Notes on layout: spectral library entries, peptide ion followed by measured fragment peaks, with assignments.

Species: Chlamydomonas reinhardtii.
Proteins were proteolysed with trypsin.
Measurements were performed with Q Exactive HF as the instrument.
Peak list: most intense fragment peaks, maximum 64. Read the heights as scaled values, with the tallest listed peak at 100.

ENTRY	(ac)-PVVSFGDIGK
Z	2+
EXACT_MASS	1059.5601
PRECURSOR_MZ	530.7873
#mass/charge	Relative intensity	Ion
110.072	2
112.076	34	a1
115.076	4
120.081	4	Imm-F
121.102	2
123.081	4
129.102	5	y1-H2O
130.087	2	y1-NH3
136.076	4
137.097	2
139.076	2
147.113	6	y1
166.966	5
169.086	3
175.120	4
178.054	3
179.107	1
186.124	3	y2-H2O
193.134	3
201.124	2
204.134	16	y2
207.113	2	internal SF-CO
210.025	29
211.144	37	a2
221.130	4	b2-H2O
233.079	6
235.109	5	internal SF
239.139	27	b2
245.070	5
245.127	1
258.144	2
261.113	1
263.081	3
269.978	2
286.176	1	internal VVS
287.110	2
301.089	1
301.941	2
317.218	29	y3
319.197	1
320.126	11	internal FGD
321.169	3
338.210	8	b3
355.164	2
389.149	3
407.159	32	internal SFGD
425.239	3	b4
432.251	4	y4
443.302	4
450.242	3
481.082	17
489.270	15	y5
492.244	6
495.285	3
502.236	4
504.878	4
506.229	17
517.311	8
520.247	8
636.341	28	y6
654.330	7
723.370	100	y7
822.437	99	y8
921.515	38	y9
P(correct): 99%

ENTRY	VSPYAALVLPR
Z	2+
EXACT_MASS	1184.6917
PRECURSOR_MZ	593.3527
#mass/charge	Relative intensity	Ion
136.076	1	Imm-Y
159.113	1	a2
175.119	1	y1
210.026	3
216.123	1
233.129	12	internal PY-CO
239.095	3
255.145	3	y2-NH3
261.123	8	internal PY
264.988	2
272.173	3	y2
285.005	6
299.061	3
303.021	2
332.161	10	internal PYA
355.070	13
373.081	2
385.255	3	y3
403.195	5	internal PYAA
418.995	2
480.253	1
484.325	14	y4
488.285	1
490.231	1
500.305	2	y9++
516.282	2	internal PYAAL
522.896	12
524.877	19
540.908	79
542.882	7
544.865	2
558.918	16
560.896	7
576.928	1
597.410	20	y5
615.352	2	internal PYAALV
668.446	49	y6
739.481	100	y7
902.545	79	y8
999.596	41	y9
P(correct): 99%

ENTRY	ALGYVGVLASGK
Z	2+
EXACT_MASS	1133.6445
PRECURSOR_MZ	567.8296
#mass/charge	Relative intensity	Ion
110.072	1
120.081	2
123.081	2
129.103	3	y1-H2O
136.076	11	Imm-Y
147.113	2	y1
157.134	17	a2
171.113	2	internal LG
175.120	4
178.053	4
185.129	7	b2
193.098	6	internal GY-CO
197.129	2
204.135	3	y2
210.025	11
221.092	3	internal GY
237.124	15
242.151	7	b3
256.166	2	internal VGV
261.125	2
265.117	6
268.165	1
270.180	3	internal GVL
279.134	11
281.138	2
291.166	10	y3
295.152	4
304.773	2
309.168	2
311.182	1
316.167	1
320.161	5	internal GYV
323.147	2
334.179	3	internal LGY
344.194	2	y4-H2O
349.181	1
351.180	3
357.146	1
362.204	18	y4
375.771	1
377.220	5
379.169	4
381.189	3
384.693	1
385.179	3
392.194	1
402.210	2
439.267	1
467.265	3
475.289	16	y5
490.280	3
519.258	3
530.848	4
549.324	8
604.309	7
631.379	60	y7
699.339	7
724.377	25
730.449	37	y8
768.370	100
810.372	8
867.434	15
940.451	33
950.532	44	y10
P(correct): 99%

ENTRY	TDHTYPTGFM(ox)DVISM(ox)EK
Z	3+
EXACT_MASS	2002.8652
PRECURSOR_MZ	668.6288
#mass/charge	Relative intensity	Ion
120.081	6	Imm-F
129.102	4	y1-H2O
136.076	3	Imm-Y
167.056	6
175.120	5
178.053	8
201.088	6
210.025	36
212.021	3
225.043	5
239.095	11
243.134	7
280.202	3
285.010	5
296.161	4
299.062	8
309.168	8
321.132	4
325.162	5
339.176	5
353.196	3
354.141	3	b3
355.069	13
356.068	4
359.028	100
361.027	10
381.187	7
409.177	3
420.193	2
423.187	4	y3
425.199	5
429.087	4
437.173	8	b4-H2O
443.211	6
446.227	8
462.231	4
464.260	3
476.219	3
493.243	3
500.278	3
510.227	26	y4
519.260	18
526.194	3
538.297	5
556.280	5
559.310	13	y5-CH4SO
600.241	26	b5-H2O
602.305	6
610.300	4
618.252	13	b5
623.307	33	y5
650.366	13
676.260	5
715.376	38
722.371	11	y6
773.409	12
779.381	28
828.463	17
837.393	22	y7
873.368	23	b8
892.469	20
921.464	11
957.500	10
1125.539	47
P(correct): 99%